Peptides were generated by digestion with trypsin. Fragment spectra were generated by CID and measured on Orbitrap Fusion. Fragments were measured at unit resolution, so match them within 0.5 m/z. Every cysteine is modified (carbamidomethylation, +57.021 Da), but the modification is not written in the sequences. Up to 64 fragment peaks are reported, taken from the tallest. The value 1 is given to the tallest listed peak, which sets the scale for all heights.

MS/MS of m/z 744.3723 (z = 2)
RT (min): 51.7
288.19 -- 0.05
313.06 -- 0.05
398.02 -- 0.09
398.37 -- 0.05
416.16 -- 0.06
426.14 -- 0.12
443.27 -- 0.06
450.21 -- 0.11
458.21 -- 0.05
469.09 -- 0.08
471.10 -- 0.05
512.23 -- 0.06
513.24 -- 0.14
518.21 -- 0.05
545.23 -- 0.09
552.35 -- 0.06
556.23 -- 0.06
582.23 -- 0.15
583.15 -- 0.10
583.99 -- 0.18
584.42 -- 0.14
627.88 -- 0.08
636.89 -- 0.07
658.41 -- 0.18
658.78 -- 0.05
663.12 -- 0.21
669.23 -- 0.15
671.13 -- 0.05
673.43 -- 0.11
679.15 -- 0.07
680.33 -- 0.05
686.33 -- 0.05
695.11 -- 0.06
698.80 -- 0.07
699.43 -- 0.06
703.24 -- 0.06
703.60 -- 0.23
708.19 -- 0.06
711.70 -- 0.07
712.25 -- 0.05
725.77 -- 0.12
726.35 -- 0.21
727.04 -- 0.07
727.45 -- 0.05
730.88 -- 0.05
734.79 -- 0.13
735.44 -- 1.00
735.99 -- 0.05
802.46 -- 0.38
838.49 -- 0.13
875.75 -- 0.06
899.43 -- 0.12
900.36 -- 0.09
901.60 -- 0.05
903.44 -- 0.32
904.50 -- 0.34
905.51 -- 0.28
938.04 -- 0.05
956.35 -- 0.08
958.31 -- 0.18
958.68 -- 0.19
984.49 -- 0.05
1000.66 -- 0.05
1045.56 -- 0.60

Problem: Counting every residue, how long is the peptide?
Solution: It contains 14 residues.

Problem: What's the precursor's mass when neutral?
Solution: First m/z − 1.00728, then × 2: 1486.730 Da.

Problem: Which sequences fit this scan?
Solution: QSGGISGVEQEQIR [0.99]

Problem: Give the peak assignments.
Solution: 288.19 y2 | 313.06 b4-NH3 | 398.37 y3-H2O | 416.16 y3 | 426.14 b5-NH3 | 443.27 b5 | 512.23 b6-H2O | 513.24 b6-NH3 | 545.23 y4 | 636.89 y12²⁺ | 658.41 a8 | 673.43 y5 | 686.33 b8 | 735.44 p-H2O²⁺ | 802.46 y6 | 958.68 y8 | 1045.56 y9

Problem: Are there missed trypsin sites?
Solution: The peptide contains none.